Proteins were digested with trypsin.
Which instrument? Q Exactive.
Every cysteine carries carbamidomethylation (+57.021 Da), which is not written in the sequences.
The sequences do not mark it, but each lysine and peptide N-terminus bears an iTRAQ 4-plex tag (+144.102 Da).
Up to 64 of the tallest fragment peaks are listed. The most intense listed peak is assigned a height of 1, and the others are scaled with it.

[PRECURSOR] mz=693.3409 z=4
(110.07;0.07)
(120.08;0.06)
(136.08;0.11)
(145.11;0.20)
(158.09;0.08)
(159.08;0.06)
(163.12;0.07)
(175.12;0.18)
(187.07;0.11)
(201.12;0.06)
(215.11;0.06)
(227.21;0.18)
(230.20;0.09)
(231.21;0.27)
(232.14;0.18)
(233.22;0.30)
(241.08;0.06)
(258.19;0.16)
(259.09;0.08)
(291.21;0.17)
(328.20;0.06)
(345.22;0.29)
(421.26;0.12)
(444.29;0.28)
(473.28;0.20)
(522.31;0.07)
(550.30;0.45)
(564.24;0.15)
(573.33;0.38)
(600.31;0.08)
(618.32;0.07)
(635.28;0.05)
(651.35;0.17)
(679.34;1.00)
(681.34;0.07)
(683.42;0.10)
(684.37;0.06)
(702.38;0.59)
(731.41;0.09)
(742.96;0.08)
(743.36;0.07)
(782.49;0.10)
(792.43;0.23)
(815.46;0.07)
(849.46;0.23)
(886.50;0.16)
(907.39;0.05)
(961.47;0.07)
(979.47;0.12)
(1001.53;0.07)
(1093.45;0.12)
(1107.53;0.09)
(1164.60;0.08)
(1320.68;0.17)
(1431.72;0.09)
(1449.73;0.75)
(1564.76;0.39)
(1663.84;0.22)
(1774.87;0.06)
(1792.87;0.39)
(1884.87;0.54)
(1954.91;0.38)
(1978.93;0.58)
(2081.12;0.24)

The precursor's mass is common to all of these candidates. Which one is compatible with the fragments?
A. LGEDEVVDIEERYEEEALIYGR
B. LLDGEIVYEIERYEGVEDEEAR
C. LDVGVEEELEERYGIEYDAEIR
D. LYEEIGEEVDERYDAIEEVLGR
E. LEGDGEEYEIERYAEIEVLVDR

Answer: D, LYEEIGEEVDERYDAIEEVLGR. Match counts for b and y ions: 4 for A, 3 for B, 3 for C, 25 for D and 3 for E.

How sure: firm, 99%
Labelled peaks:
ion	m/z
Y immonium	136.08
intact tag	145.11
y1-NH3	158.09
internal-GE-CO	159.08
y1	175.12
internal-GE	187.07
y2-NH3	215.11
a1	230.20
y2	232.14
internal-EE-H2O	241.08
b1	258.19
internal-EE	259.09
y3-NH3	328.20
y3	345.22
b2	421.26
y4	444.29
a3	522.31
b3	550.30
internal-DERY	564.24
y5	573.33
a4	651.35
b4	679.34
y6-H2O	684.37
y6	702.38
b5	792.43
y7	815.46
b6	849.46
y8	886.50
y16^2	961.47
y9	1001.53
b8	1107.53
y10	1164.60
y11	1320.68
y12-H2O	1431.72
y12	1449.73
y13	1564.76
y14	1663.84
y15-H2O	1774.87
y15	1792.87
b14	1884.87
y17	1978.93